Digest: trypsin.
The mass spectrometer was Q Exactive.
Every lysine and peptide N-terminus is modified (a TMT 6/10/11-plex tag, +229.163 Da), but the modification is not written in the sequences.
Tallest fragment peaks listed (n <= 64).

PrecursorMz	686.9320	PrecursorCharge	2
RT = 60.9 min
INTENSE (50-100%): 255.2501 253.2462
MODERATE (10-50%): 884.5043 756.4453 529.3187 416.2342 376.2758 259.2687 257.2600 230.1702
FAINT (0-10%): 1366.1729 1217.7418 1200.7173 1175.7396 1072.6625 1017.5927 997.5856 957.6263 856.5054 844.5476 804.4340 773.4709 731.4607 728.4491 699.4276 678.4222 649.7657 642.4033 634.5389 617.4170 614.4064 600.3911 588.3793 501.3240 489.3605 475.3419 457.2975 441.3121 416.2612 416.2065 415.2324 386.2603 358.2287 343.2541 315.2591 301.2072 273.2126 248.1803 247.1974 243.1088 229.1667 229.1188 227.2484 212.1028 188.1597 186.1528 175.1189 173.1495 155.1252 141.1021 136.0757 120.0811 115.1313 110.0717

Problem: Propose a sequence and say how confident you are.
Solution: ADLLNQLK, firm, 99%

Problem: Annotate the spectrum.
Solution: intact tag at 230.1702, a1 at 273.2126, b1 at 301.2072, y1 at 376.2758, b2 at 416.2342, y2 at 489.3605, a3 at 501.3240, b3 at 529.3187, y3-NH3 at 600.3911, a4 at 614.4064, y3 at 617.4170, b4 at 642.4033, prec-NH3 2+ at 678.4222, a5 at 728.4491, y4 at 731.4607, b5 at 756.4453, y5 at 844.5476, a6 at 856.5054, b6 at 884.5043, y6 at 957.6263, b7 at 997.5856, y7 at 1072.6625

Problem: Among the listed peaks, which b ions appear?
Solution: b1, b2, b3, b4, b5, b6 and b7.

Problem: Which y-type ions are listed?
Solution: y1, y2, y3, y4, y5, y6 and y7.